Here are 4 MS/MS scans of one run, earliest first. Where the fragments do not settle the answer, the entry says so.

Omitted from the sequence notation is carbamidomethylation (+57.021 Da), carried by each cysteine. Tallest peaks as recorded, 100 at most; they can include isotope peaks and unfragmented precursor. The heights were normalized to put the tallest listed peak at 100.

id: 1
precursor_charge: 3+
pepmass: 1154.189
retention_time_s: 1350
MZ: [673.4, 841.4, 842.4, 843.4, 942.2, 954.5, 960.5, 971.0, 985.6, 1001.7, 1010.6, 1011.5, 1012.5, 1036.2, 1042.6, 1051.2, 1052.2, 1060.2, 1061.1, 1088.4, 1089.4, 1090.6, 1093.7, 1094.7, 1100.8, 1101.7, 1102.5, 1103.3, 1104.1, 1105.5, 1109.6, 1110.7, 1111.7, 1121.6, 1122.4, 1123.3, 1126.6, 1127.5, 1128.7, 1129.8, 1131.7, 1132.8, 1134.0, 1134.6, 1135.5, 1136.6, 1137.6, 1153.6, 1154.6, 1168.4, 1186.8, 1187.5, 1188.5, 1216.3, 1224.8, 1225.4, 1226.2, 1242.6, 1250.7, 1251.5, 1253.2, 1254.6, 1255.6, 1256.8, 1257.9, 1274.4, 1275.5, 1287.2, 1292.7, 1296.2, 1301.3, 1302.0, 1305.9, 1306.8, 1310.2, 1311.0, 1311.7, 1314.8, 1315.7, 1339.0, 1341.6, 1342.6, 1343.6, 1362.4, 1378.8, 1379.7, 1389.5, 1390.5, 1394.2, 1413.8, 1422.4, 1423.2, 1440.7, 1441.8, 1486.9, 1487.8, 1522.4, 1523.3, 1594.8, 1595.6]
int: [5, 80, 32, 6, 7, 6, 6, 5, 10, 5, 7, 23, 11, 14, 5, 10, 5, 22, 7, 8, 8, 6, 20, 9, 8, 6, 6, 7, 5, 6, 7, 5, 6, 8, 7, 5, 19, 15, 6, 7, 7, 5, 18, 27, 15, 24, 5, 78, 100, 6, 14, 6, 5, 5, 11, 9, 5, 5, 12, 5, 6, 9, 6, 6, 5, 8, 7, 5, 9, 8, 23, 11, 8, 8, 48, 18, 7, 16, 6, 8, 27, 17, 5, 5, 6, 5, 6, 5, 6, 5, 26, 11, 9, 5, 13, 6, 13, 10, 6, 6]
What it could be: {"ASEEAESQQQWDTSKGEQVSQN[Deamidated]GLPAEQGSPR selected as M+1": "very likely"}
Share of listed intensity explained: 49% | Source protein: Spectrin beta chain (SPTBN1, F6UM00) | Protein's organism: Equus caballus | Stretches of unproven order: A1-E4, K15-Q18, P25-A26, E27-S30, P31-R32
Fragment annotation: 673.4: y6, 841.4: y8, 842.4: y8 isotope, 942.2: y18^2, 954.5: y9, 960.5: b9, 985.6: y19^2, 1010.6: b18^2, 1011.5: y10, 1012.5: y10 isotope, 1036.2: y20^2, 1051.2: b19-H2O^2, 1060.2: b19^2, 1088.4: b10, 1093.7: y21^2, 1109.6: y11-NH3, 1110.7: y11-NH3 isotope, 1126.6: y11, 1127.5: y11 isotope, 1186.8: y22^2, 1225.4: b22^2, 1250.7: y23^2, 1254.6: y12, 1255.6: y12 isotope, 1274.4: b11, 1275.5: b11 isotope, 1301.3: b24-H2O^2, 1310.2: b24^2, 1314.8: y24^2, 1341.6: y13, 1342.6: y13 isotope, 1378.8: y25^2, 1389.5: b12, 1390.5: b12 isotope, 1394.2: b26^2, 1422.4: y26^2, 1440.7: y14, 1441.8: y14 isotope, 1486.9: y27^2, 1522.4: y28^2, 1594.8: b30^2

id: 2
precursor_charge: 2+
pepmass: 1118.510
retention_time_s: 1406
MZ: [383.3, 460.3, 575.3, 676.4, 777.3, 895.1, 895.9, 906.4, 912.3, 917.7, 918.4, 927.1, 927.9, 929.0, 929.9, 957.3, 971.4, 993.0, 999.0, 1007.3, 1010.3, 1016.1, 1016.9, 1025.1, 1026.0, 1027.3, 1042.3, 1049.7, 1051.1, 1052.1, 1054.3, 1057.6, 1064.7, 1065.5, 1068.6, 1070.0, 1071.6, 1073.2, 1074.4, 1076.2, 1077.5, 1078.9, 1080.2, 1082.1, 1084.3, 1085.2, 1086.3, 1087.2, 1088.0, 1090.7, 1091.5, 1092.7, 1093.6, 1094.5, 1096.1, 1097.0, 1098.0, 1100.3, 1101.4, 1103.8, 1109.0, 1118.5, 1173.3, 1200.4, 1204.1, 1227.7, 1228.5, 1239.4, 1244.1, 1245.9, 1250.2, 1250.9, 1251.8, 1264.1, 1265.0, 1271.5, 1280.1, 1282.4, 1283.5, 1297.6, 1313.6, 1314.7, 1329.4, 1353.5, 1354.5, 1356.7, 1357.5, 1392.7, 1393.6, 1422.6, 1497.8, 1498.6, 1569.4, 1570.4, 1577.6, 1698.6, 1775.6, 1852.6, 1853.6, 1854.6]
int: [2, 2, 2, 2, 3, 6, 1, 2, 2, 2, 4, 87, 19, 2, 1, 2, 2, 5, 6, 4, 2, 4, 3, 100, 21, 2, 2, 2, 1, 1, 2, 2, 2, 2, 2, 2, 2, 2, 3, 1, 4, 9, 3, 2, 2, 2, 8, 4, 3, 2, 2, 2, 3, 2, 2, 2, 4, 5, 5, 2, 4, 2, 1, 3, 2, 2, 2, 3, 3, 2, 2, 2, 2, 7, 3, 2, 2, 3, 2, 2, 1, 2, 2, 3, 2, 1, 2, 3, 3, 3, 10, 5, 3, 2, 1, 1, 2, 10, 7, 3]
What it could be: {"SVPVPGESEAGM[Oxidation]ATETTDVEGR selected as M+1": "near certain"}
Share of listed intensity explained: 49% | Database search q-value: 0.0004 | Stretches of unproven order: P3-V4, P5-E7, S8-E9, G11-A13, T16-D18, V19-R22
Fragment annotation: 460.3: y4, 777.3: y7, 906.4: y8, 927.1: y18^2, 1007.3: y9, 1025.1: y20^2, 1074.4: y21^2, 1109.0: precursor-H2O^2, 1200.4: a13, 1282.4: y12, 1283.5: y12 isotope, 1329.4: b14, 1353.5: y13, 1354.5: y13 isotope, 1569.4: y15, 1570.4: y15 isotope, 1852.6: y18, 1853.6: y18 isotope

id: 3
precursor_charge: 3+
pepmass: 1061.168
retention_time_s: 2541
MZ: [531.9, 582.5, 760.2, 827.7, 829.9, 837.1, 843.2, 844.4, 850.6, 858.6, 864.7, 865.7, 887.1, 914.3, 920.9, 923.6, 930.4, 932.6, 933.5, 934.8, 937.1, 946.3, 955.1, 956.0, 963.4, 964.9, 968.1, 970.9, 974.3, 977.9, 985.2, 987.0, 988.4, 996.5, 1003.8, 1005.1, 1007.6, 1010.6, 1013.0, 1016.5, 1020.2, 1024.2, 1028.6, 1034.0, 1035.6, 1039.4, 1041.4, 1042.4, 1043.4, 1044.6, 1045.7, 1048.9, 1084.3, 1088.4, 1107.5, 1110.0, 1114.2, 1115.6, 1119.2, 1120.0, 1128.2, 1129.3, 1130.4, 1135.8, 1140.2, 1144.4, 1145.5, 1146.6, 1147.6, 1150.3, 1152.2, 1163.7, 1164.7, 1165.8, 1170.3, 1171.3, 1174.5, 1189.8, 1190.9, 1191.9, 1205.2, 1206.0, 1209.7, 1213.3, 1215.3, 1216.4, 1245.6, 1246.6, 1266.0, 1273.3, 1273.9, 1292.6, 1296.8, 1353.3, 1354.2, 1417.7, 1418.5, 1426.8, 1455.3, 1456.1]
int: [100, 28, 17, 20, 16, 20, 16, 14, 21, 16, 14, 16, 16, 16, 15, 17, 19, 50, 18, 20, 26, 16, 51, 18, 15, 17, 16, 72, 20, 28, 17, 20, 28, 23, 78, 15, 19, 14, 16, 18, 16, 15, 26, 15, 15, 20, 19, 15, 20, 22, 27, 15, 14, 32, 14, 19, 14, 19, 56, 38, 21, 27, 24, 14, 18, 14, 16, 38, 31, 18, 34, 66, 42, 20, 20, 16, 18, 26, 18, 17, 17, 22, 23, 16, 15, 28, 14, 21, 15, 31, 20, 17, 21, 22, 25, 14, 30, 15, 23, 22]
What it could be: {"GNVGM[Oxidation]NCQQALQTLIQETDPGADYRIDR selected as M+2": "long shot"}
Fragment annotation: 531.9: y9^2, 887.1: b16^2, 970.9: y25^3, 1003.8: y26^3, 1088.4: y19^2, 1152.2: y20^2, 1216.4: y21^2, 1353.3: y23^2, 1418.5: b13, 1426.8: y24^2, 1455.3: y25^2

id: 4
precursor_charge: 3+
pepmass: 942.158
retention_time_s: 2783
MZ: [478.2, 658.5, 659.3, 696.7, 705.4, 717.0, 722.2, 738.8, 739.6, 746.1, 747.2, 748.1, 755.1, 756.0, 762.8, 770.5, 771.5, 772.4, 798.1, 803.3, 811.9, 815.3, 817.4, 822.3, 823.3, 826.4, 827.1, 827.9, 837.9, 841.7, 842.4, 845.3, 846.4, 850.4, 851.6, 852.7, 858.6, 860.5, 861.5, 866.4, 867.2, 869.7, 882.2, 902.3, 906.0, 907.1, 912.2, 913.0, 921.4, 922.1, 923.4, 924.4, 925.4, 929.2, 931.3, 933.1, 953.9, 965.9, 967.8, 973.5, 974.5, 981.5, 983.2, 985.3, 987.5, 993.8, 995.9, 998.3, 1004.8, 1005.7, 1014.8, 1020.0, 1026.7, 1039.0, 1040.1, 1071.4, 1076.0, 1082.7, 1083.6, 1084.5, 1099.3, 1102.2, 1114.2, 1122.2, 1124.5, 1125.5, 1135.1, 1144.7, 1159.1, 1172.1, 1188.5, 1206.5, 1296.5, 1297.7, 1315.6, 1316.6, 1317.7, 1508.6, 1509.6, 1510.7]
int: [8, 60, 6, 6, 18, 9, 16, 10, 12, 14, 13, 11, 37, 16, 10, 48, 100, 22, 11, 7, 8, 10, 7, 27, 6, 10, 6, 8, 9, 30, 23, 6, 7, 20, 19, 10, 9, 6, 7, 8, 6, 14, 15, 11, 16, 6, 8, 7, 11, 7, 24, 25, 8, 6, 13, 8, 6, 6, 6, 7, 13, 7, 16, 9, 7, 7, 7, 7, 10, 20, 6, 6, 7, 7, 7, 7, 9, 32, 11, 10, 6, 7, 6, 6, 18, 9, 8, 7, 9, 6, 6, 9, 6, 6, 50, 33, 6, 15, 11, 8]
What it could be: {"GQILAM[Oxidation]ANPIVGNGGVPDTAALDDLGLSK selected as M+1": "very likely"}
Share of listed intensity explained: 28% | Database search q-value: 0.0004 | Source protein: Carbamoyl-phosphate synthase [ammonia], mitochondrial (CPS1, A0A5F5PLR6) | Protein's organism: Equus caballus | Stretches of unproven order: G1-L4, A5-N8, P9-V11, N13-G15, P17-A20, D23-K29
Fragment annotation: 658.5: y13^2, 705.4: b15^2, 755.1: b16^2, 815.3: b8, 822.3: y17^2, 842.4: y8-H2O, 850.4: y18^2, 860.5: y8, 931.3: y9, 1039.0: b22^2, 1124.5: b11, 1125.5: b11 isotope, 1206.5: y25^2, 1315.6: y13, 1316.6: y13 isotope, 1508.6: b16, 1509.6: b16 isotope

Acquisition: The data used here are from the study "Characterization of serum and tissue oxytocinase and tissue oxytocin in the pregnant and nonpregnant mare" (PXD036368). Taxon: Equus caballus. Enzyme: trypsin. The peptides were measured on Orbitrap Fusion. Fragment tolerance: 0.5 m/z.